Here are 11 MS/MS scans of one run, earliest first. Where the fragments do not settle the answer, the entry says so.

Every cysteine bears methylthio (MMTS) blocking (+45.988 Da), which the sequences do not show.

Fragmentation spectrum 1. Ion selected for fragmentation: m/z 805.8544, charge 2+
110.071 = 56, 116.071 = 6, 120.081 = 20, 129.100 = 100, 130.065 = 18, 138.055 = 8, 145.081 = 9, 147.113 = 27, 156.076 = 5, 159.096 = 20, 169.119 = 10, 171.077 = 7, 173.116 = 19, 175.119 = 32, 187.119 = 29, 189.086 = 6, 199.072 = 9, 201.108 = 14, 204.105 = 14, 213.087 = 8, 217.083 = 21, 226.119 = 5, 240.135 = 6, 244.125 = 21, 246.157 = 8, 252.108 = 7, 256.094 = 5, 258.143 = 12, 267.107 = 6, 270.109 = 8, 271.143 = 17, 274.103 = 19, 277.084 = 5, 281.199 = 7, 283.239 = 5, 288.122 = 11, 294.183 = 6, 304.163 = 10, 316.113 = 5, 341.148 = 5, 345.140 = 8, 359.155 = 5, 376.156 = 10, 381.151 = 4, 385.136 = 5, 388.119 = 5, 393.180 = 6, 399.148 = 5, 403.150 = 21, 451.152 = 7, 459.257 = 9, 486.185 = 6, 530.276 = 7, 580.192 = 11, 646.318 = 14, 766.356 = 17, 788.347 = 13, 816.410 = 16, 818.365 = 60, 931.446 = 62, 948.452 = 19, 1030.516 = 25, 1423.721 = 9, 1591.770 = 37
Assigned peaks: 175.119 y1 +R | 304.163 y2 +E | 646.318 y5 +VNE | 818.365 y7 +GD | 931.446 y8 +I | 1030.516 y9 +V | 451.152 b4 | 580.192 b5 +E | 376.156 internal M(+15.99)EV
Proposed peptides:
* SSEM(+15.99)EVIGDVNEER picked at isotope +1, probability 95%
Theoretical neutral mass: 1608.6937 Da
Bonds covered: 7 of 13
Precursor neutral mass: 1609.694 Da (M+1 peak)

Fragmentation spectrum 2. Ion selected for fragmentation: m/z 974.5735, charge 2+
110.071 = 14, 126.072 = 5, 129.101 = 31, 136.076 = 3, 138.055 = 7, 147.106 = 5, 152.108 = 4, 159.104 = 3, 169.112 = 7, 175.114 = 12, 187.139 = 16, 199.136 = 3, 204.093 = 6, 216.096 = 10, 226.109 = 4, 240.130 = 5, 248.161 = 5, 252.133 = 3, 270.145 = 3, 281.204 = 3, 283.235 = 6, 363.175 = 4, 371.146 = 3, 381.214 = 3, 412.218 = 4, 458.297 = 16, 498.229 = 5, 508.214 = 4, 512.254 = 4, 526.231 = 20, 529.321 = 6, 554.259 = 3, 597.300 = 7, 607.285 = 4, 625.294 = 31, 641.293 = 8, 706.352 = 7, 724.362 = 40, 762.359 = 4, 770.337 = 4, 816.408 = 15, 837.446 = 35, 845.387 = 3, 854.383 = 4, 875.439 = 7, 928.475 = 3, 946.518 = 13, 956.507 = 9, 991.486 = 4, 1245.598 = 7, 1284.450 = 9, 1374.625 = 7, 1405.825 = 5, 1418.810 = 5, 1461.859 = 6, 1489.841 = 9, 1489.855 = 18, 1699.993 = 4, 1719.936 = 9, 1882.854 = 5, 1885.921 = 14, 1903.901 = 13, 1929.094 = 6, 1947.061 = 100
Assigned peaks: 248.161 y2 +TK | 458.297 y4 +PL | 1405.825 y12 | 1418.810 b12 | 1489.855 b13 +A | 1699.993 b15 +PL | 129.101 y1-H2O | 1461.859 a13 | 110.071 imm(H)
Proposed peptides:
* VKTNVEELRVHLAPLTK picked at isotope +1, probability 50%
Precursor neutral mass: 1947.132 Da (M+1 peak)

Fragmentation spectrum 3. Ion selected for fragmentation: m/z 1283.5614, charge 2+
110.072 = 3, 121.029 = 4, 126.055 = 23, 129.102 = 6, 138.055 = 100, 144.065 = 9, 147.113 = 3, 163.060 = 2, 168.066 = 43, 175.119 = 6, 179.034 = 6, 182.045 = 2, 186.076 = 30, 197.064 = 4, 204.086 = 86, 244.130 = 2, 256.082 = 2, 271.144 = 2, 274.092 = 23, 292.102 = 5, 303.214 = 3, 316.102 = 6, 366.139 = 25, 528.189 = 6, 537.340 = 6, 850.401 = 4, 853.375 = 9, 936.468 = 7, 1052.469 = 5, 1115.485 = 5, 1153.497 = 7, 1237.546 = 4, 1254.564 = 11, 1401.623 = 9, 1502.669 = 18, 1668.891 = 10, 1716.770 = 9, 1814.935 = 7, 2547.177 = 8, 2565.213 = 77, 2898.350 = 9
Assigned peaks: 147.113 y1 +K | 850.401 y8 | 1052.469 y10 +DS | 1153.497 y11 +T | 1254.564 y12 +T | 1401.623 y13 +F | 1502.669 y14 +T | 1716.770 y16 +DV | 129.102 y1-H2O | 1237.546 y12-NH3
Proposed peptides:
* METGSNEVDVTFTTDSSGTNTGWK picked at isotope +2, probability 85%
* METGSN(+0.98)EVDVTFTTDSSGTNTGWK picked at isotope +1, probability 5%
Theoretical neutral mass: 2563.1020 Da
Bonds covered: 8 of 23
Precursor neutral mass: 2565.108 Da (M+2 peak)

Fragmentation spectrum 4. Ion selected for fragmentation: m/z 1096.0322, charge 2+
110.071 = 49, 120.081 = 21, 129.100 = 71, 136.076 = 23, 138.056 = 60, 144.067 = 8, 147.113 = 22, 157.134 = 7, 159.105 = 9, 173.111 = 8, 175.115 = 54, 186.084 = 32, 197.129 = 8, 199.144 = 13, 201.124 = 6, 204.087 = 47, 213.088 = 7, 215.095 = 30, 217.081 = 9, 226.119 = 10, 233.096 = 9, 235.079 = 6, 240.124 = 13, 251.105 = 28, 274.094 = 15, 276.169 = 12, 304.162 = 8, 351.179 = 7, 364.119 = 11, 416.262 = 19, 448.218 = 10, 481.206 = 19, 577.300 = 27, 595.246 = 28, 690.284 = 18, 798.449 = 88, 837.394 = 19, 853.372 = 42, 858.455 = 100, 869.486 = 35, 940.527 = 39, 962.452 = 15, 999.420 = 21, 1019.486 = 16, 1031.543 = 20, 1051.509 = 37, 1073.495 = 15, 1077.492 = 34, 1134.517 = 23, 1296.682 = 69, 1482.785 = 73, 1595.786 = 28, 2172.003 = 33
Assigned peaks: 416.262 y3 +LQR | 798.449 y7 | 869.486 y8 +A | 940.527 y9 +A | 1296.682 y12 +DLQ | 1482.785 y14 +SV | 217.081 b2 +SE | 364.119 b3 +M(+15.99) | 690.284 b7-H2O | 1595.786 b17-CH4SO
Proposed peptides:
* SEM(+15.99)SGTVSVDLQAAPAVDLQR picked at isotope +1, probability 90%
Theoretical neutral mass: 2189.0634 Da
Bonds covered: 8 of 20
Precursor neutral mass: 2190.050 Da (M+1 peak)

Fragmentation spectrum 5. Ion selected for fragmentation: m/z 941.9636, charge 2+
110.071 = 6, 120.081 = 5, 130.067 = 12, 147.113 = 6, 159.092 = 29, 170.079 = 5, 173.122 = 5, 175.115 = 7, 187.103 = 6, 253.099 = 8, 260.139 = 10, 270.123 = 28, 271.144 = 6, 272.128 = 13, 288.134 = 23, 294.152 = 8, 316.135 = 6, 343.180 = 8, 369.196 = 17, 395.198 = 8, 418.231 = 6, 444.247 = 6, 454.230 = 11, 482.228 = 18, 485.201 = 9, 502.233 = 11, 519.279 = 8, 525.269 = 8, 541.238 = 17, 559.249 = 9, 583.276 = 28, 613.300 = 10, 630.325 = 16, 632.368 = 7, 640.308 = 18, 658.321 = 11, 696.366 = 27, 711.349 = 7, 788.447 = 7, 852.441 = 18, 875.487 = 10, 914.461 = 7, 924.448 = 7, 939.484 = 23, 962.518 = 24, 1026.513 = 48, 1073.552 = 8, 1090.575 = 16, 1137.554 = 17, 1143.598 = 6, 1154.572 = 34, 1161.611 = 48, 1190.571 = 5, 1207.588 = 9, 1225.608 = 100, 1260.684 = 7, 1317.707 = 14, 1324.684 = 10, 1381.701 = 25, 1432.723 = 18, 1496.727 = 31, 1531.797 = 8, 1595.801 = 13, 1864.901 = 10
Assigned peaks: none
Proposed peptides: unidentified
Precursor neutral mass: 1881.913 Da

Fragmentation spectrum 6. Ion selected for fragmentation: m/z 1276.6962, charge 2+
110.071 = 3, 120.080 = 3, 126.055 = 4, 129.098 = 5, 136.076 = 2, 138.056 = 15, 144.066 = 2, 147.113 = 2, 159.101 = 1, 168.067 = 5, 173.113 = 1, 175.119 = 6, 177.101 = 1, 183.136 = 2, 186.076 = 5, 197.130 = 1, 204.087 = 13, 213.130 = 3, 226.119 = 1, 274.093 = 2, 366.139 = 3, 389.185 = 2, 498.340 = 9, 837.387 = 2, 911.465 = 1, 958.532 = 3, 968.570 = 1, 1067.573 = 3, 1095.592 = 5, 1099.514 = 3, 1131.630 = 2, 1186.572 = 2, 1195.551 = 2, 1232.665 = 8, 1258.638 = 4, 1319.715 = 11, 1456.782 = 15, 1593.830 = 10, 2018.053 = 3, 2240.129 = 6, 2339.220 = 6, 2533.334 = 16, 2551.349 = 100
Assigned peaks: 175.119 y1 +R | 498.340 y4 +PLI | 968.570 y8 | 1131.630 y9 +Y | 1319.715 y11 +ST | 1456.782 y12 +H | 1593.830 y13 +H | 2240.129 y19 | 2339.220 y20 +V | 958.532 b9 | 1095.592 b10 +H | 1232.665 b11 +H | 2018.053 y17-H2O | 2551.349 precursor | 110.071 imm(H) | 120.080 imm(F) | 136.076 imm(Y)
Proposed peptides:
* VLVGFSQNLHHSTYEELVPLIR picked at isotope +1, probability 90%
Theoretical neutral mass: 2550.3595 Da
Bonds covered: 9 of 21
Precursor neutral mass: 2551.378 Da (M+1 peak)

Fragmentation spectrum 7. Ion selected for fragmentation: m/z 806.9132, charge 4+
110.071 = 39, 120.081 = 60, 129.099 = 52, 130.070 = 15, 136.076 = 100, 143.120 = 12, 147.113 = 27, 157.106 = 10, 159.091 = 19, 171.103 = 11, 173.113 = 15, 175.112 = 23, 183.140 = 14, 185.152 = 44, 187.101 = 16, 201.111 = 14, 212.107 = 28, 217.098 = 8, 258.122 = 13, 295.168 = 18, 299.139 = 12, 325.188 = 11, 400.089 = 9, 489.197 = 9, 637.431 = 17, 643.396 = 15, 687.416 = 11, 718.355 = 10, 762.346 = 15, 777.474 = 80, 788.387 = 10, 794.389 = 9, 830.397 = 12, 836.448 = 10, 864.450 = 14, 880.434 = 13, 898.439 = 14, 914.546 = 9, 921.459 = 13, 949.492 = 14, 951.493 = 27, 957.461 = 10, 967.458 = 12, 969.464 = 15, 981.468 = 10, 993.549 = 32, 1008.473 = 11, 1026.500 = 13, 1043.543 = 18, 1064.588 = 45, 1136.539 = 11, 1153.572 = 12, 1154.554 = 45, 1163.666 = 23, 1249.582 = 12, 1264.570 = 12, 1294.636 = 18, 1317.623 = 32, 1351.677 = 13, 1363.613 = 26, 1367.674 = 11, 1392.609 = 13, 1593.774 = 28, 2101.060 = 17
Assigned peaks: 777.474 y7 | 993.549 y9 +SE | 1064.588 y10 +A | 1163.666 y11 +V | 794.389 b7 | 957.461 b8 +Y | 1249.582 b10 +YE | 1363.613 b12 +GG | 951.493 y20-NH3^2 | 110.071 imm(H) | 136.076 imm(Y)
Proposed peptides:
* IVTVEDHYYEGGIGEAVASAVASEPGIVVHR, probability 90%
Theoretical neutral mass: 3223.6150 Da
Bonds covered: 8 of 30
Precursor neutral mass: 3223.624 Da

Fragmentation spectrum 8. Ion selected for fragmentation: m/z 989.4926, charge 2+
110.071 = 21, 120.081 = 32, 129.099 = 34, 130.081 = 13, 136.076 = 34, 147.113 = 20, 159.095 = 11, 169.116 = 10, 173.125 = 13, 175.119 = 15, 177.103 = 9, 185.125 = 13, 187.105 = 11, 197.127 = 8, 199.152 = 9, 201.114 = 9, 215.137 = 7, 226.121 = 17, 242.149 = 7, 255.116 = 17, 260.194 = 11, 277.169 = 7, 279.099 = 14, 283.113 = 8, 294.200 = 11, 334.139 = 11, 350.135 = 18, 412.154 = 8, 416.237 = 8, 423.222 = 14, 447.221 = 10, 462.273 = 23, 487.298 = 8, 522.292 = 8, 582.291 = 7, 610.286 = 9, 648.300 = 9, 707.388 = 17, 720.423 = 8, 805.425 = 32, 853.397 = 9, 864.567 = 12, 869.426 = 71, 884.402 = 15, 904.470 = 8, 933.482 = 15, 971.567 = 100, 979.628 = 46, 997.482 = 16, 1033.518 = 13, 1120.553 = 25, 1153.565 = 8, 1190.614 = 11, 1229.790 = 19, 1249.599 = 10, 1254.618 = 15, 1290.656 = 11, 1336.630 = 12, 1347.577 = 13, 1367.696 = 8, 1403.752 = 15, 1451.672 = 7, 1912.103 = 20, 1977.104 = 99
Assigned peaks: 147.113 y1 +K | 462.273 y4 +PAF | 869.426 y7 +PM(+15.99)Y | 1153.565 y10 +NAV | 1254.618 y11 +T | 1367.696 y12 +I | 279.099 b2 +YD | 350.135 b3 +A | 610.286 b5 +FL | 1190.614 y11-CH4SO | 805.425 y14-H2O^2 | 582.291 a5 | 334.139 internal DAF | 447.221 internal DAFL | 120.081 imm(F) | 136.076 imm(Y)
Proposed peptides:
* YDAFLITNAVPM(+15.99)YPAFK picked at isotope +1, probability 90%
* YDAFLITNAVP(+15.99)MYPAFK picked at isotope +1, probability 5%
Theoretical neutral mass: 1975.9754 Da
Bonds covered: 8 of 16
Precursor neutral mass: 1976.971 Da (M+1 peak)

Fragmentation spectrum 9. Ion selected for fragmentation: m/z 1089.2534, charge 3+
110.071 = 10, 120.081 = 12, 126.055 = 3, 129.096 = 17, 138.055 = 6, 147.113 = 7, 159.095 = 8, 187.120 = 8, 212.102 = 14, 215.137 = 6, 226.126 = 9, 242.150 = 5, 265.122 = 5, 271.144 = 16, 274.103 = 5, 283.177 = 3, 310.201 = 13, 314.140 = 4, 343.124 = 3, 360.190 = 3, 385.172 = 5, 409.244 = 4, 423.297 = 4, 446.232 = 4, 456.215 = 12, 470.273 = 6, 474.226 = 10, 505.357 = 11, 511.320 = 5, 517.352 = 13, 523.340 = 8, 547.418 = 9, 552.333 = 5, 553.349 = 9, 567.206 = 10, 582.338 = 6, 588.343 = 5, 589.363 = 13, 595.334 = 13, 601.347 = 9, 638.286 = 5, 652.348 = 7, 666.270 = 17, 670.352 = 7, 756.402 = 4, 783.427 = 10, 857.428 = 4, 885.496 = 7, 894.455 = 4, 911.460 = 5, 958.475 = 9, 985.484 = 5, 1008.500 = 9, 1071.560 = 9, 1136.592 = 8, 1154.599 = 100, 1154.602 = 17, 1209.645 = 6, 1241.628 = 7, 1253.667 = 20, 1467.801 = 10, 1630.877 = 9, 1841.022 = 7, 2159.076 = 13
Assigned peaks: 147.113 y1 +K | 582.338 y5 | 857.428 y7 +M(+15.99)Q | 958.475 y8 +T | 1154.599 y10 +PV | 1253.667 y11 +V | 1467.801 y13 +TL | 1630.877 y14 +Y | 1841.022 y16 +PI | 474.226 b5 | 670.352 b7 +PV | 783.427 b8 +L | 1136.592 y10-H2O | 385.172 b4-H2O | 456.215 b5-H2O | 1209.645 b12-H2O | 274.103 internal SDA | 409.244 internal PTPI | 423.297 internal PVLI | 588.343 internal PIYTL | 110.071 imm(H)
Proposed peptides:
* SLSDAPVLIETTPTPIYTLVPVTM(+15.99)QHANIK, probability 90%
Theoretical neutral mass: 3264.7316 Da
Bonds covered: 12 of 29
Precursor neutral mass: 3264.738 Da

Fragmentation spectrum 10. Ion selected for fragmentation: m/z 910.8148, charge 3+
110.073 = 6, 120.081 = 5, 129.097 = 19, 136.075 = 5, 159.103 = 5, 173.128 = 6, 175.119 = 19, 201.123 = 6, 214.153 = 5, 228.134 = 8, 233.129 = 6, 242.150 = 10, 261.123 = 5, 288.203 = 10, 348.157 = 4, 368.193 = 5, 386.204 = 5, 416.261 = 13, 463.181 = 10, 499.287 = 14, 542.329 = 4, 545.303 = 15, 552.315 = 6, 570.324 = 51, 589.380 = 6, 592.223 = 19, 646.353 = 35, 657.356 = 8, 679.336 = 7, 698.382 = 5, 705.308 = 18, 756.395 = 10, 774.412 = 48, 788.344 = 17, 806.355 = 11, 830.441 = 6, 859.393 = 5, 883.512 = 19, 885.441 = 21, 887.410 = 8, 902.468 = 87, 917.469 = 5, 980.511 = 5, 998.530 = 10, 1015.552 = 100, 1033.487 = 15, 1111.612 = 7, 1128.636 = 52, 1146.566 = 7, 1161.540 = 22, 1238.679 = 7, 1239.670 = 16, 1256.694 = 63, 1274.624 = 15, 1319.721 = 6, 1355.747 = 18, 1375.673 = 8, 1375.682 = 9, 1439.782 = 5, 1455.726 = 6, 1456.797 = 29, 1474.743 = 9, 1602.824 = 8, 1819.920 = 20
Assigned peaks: none
Proposed peptides: not identified
Precursor neutral mass: 2729.423 Da

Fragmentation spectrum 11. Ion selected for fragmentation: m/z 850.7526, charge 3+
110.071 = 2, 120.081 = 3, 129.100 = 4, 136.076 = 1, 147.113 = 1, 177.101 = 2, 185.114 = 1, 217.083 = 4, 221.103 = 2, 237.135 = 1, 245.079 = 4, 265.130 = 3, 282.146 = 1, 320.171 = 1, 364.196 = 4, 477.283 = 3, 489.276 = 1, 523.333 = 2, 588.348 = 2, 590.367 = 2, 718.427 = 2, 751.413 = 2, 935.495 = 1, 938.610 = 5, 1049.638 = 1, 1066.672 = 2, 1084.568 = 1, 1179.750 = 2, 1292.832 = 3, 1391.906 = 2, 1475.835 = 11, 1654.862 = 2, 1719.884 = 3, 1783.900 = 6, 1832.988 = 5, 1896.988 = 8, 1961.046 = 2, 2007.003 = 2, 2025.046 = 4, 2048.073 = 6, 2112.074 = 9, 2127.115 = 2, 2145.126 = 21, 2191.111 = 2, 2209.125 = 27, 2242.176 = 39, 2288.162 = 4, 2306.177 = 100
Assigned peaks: 489.276 y4 | 588.348 y5 +V | 751.413 y6 +Y | 1654.862 y14 | 1783.900 y15 +E | 1896.988 y16 +L | 2025.046 y17 +Q | 2112.074 y18 +S | 2209.125 y19 +P | 2306.177 y20 +P | 245.079 b2 +DE | 935.495 y8-CH4SO | 1475.835 y13-CH4SO | 1832.988 y16-CH4SO | 1961.046 y17-CH4SO | 2048.073 y18-CH4SO | 2145.126 y19-CH4SO | 2191.111 y19-H2O | 2242.176 y20-CH4SO | 2288.162 y20-H2O | 217.083 a2 | 282.146 internal PPS | 136.076 imm(Y)
Proposed peptides:
* DEPPSQLEDLRASLM(+15.99)TYVSQVR, probability 90%
Theoretical neutral mass: 2549.2432 Da
Bonds covered: 10 of 21
Precursor neutral mass: 2549.236 Da
Termini: one end was not made by the enzyme

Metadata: This sample is of Acipenser baerii origin. Sample details: material: seminal plasma; treatment: LH-RH injection. The sample was digested using trypsin. Recorded on Orbitrap Exploris 480.